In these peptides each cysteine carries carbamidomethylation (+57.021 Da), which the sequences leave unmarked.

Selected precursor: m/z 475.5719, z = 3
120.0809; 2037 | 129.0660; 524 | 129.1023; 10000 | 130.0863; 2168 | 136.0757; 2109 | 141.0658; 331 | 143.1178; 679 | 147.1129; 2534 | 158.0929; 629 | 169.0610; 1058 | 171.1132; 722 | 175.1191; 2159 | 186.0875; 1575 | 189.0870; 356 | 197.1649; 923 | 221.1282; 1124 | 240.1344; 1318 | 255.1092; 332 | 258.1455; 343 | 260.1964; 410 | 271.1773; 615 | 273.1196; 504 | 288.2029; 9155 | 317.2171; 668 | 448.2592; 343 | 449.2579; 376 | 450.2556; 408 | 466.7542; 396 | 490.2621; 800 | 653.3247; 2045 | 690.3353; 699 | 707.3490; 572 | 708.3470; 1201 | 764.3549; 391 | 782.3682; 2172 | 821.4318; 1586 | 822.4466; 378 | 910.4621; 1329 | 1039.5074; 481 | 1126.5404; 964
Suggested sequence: IGQSEKEYSDLR
Probability: 0.99
Next best: none close
Modifications: none; Elemental formula: C60H97N17O23; Calculated mass: 1423.6943 Da; Bond coverage: 9 of 11; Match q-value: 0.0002; Protein: DUF4139 domain-containing protein (TDE_2671, Q73JA4); Organism: Treponema denticola; Neutral mass: 1423.694 Da; Order taken from the database: I1-G2, S9-D10
Annotated peaks:
120.0809; 2037 [?] | 129.0660; 524 [?] | 129.1023; 10000 [?] | 130.0863; 2168 [?] | 136.0757; 2109 [Imm-Y] | 141.0658; 331 [?] | 143.1178; 679 [a2] | 147.1129; 2534 [?] | 158.0929; 629 [y1-NH3] | 169.0610; 1058 [?] | 171.1132; 722 [b2] | 175.1191; 2159 [y1] | 186.0875; 1575 [int(GQ)] | 189.0870; 356 [?] | 197.1649; 923 [?] | 221.1282; 1124 [?] | 240.1344; 1318 [int(EK-H2O)] | 255.1092; 332 [int(GQS-H2O)] | 258.1455; 343 [int(EK)] | 260.1964; 410 [?] | 271.1773; 615 [a3] | 273.1196; 504 [int(GQS)] | 288.2029; 9155 [y2] | 317.2171; 668 [?] | 448.2592; 343 [?] | 449.2579; 376 [?] | 450.2556; 408 [?] | 466.7542; 396 [?] | 490.2621; 800 [y4] | 653.3247; 2045 [y5] | 690.3353; 699 [?] | 707.3490; 572 [?] | 708.3470; 1201 [?] | 764.3549; 391 [y6-H2O] | 782.3682; 2172 [y6] | 821.4318; 1586 [?] | 822.4466; 378 [?] | 910.4621; 1329 [y7] | 1039.5074; 481 [y8] | 1126.5404; 964 [y9]

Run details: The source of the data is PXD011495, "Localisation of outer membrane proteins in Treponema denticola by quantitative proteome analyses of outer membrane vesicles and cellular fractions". This sample is of Treponema denticola ATCC 35405 origin. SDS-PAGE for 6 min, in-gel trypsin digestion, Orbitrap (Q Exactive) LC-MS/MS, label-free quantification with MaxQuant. Digested with trypsin. Mass spectrometer: Q Exactive.